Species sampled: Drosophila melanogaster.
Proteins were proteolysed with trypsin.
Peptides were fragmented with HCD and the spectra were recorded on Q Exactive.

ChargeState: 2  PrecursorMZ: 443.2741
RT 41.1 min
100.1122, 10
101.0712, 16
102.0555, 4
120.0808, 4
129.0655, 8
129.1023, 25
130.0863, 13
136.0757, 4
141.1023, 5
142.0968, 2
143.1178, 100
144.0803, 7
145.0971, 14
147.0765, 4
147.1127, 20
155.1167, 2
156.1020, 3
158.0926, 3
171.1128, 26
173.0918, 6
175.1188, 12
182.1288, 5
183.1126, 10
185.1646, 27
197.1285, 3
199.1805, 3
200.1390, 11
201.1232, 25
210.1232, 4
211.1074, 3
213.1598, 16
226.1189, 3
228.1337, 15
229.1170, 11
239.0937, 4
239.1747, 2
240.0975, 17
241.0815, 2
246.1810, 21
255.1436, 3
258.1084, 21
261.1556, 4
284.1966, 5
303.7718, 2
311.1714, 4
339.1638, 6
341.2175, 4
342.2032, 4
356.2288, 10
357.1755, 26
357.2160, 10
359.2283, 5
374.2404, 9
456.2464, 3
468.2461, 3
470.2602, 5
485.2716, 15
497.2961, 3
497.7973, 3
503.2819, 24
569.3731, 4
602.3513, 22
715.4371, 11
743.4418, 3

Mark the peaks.
y_1 147.1127 | y_2 246.1810 | y_3 374.2404 | y_4 503.2819 | y_5 602.3513 | y_6 715.4371 | b_2 171.1128 | b_3 284.1966 | y_1-H2O 129.1023 | y_1-NH3 130.0863 | y_3-H2O 356.2288 | y_3-NH3 357.2160 | y_4-H2O 485.2716 | a_2 143.1178 | int(LV-CO) 185.1646 | int(QV-CO) 200.1390 | int(VE-CO) 201.1232 | int(VE-H2O) 211.1074 | int(LV) 213.1598 | int(QV) 228.1337 | int(VE) 229.1170 | int(EQ-H2O) 240.0975 | int(EQ) 258.1084 | int(VEQ-H2O) 339.1638 | int(LVE) 342.2032 | int(VEQ) 357.1755 | int(VEQV) 456.2464 | int(LVEQ) 470.2602 | Q immonium 101.0712 | E immonium 102.0555

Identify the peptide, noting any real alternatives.
GLLVEQVK (99%)

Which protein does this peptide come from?
RE26342p (CG5958, Q8SYZ8), residues 97 to 104; it is shared, with other genes numbering 1.

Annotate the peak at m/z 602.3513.
m/z 602.3513 is assigned as y_5, that is, the last 5 residues (VEQVK), charge 1+.

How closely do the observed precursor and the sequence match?
The theoretical m/z is 443.2738, which gives an error of +0.6 ppm.

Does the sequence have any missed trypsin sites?
Zero.